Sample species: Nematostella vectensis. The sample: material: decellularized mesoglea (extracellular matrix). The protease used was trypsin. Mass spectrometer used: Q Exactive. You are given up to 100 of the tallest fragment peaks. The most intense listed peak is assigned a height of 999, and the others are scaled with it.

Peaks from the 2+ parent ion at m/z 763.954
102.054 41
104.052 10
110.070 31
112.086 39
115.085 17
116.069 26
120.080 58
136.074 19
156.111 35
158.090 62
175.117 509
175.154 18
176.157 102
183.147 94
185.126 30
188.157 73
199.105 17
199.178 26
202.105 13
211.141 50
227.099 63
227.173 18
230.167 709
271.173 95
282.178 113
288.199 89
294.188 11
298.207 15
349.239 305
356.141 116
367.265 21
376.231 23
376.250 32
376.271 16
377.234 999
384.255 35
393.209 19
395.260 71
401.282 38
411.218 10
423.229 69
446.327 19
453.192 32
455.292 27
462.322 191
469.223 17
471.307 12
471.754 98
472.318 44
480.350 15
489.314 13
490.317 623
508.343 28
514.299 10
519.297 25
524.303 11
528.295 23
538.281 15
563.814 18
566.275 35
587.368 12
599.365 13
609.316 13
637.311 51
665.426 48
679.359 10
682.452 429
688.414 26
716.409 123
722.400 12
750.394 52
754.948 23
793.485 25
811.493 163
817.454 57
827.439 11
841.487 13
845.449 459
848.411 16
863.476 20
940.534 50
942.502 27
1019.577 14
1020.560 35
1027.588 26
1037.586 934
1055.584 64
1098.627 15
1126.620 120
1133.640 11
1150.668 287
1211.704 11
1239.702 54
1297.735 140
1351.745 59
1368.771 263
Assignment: [TMT6plex]-FLPEEPIALLR
Confidence in the match: almost certain
Mods: a TMT 6/10/11-plex tag on the N-terminus; Calculated mass: 1525.9071 Da; Cleavages seen: 10 of 10; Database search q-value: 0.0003; Order not fixed by the main ion series: none
Fragment matches: imm(E) = 102.054, imm(R-NH3) = 112.086, imm(F) = 120.080, y1-NH3 = 158.090, y1 = 175.117, LP-CO internal = 183.147, IA internal = 185.126, PE-CO internal = 199.105, LL-CO internal = 199.178, LP internal = 211.141, PE internal = 227.099, LL internal = 227.173, whole tag = 230.167, y2-NH3 = 271.173, PIA internal = 282.178, y2 = 288.199, IAL internal = 298.207, a1 = 349.239, PEE internal = 356.141, b1 = 377.234, y3-NH3 = 384.255, PIAL internal = 395.260, y3 = 401.282, EPIA internal = 411.218, PEEP internal = 453.192, y4-NH3 = 455.292, a2 = 462.322, LPEE internal = 469.223, y4 = 472.318, b2 = 490.317, PIALL internal = 508.343, y9^2+ = 519.297, PEEPI internal = 566.275, b3 = 587.368, PEEPIA internal = 637.311, y6-NH3 = 665.426, y6 = 682.452, a4 = 688.414, b4 = 716.409, prec-H2O^2+ = 754.948, y7-H2O = 793.485, y7 = 811.493, a5 = 817.454, b5-H2O = 827.439, b5 = 845.449, y8 = 940.534, b6 = 942.502, y9-H2O = 1019.577, y9-NH3 = 1020.560, a7 = 1027.588, y9 = 1037.586, b7 = 1055.584, a8 = 1098.627, b8 = 1126.620, y10-NH3 = 1133.640, y10 = 1150.668, a9 = 1211.704, b9 = 1239.702